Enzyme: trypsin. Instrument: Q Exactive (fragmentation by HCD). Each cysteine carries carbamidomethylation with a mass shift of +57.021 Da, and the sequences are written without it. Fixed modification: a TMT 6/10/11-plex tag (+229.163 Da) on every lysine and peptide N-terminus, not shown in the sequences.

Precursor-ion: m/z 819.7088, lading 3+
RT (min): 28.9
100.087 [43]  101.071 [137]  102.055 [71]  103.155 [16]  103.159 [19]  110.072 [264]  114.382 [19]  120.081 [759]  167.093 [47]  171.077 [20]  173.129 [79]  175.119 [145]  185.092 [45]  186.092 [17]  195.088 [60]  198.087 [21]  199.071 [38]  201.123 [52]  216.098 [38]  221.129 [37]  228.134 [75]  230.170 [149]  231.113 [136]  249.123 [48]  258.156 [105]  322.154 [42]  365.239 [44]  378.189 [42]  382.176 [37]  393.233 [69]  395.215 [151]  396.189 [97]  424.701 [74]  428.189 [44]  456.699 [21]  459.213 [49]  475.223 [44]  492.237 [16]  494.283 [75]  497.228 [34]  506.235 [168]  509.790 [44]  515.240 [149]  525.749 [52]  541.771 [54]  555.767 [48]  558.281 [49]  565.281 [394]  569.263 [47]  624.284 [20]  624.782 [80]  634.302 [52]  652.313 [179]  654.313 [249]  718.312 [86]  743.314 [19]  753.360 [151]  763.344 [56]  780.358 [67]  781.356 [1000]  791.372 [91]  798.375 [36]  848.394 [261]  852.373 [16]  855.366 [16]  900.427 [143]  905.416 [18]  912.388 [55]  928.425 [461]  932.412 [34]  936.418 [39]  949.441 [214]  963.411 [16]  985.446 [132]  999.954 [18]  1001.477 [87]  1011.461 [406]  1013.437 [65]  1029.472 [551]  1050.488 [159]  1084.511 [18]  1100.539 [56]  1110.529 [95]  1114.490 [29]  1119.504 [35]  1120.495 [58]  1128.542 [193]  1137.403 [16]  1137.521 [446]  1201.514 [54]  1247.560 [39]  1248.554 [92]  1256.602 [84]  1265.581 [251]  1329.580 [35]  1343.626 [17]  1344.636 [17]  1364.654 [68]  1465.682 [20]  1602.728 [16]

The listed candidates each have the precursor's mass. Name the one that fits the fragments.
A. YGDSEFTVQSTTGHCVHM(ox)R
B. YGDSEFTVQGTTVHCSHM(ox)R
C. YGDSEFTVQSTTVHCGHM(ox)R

A

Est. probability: 0.99
What each peak is: 101.071 immonium Q; 102.055 immonium E; 110.072 immonium H; 120.081 immonium F; 167.093 int GH-CO; 173.129 int TV-CO; 175.119 y1; 195.088 int GH; 198.087 int QS-H2O; 201.123 int TV; 216.098 int QS; 221.129 int FT-CO; 228.134 int VQ; 230.170 cleaved tag; 231.113 int FT-H2O; 249.123 int FT; 258.156 y2-CH4SO; 322.154 y2; 365.239 a1; 393.233 b1; 395.215 y3-CH4SO; 396.189 y6-CH4SO 2+; 424.701 y7-CH4SO 2+; 428.189 y6 2+; 456.699 y7 2+; 459.213 y3; 494.283 y4-CH4SO; 558.281 y4; 565.281 b3; 634.302 b4-H2O; 652.313 b4; 654.313 y5-CH4SO; 718.312 y5; 753.360 a5; 763.344 b5-H2O; 781.356 b5; 791.372 y6-CH4SO; 798.375 precursor-CH4SO 3+; 848.394 y7-CH4SO; 855.366 y6; 900.427 a6; 912.388 y7; 928.425 b6; 949.441 y8-CH4SO; 999.954 b16 2+; 1001.477 a7; 1011.461 b7-H2O; 1013.437 y8; 1029.472 b7; 1050.488 y9-CH4SO; 1100.539 a8; 1110.529 b8-H2O; 1114.490 y9; 1128.542 b8; 1137.521 y10-CH4SO; 1201.514 y10; 1256.602 b9; 1265.581 y11-CH4SO; 1329.580 y11; 1343.626 b10; 1344.636 b10 isotope; 1364.654 y12-CH4SO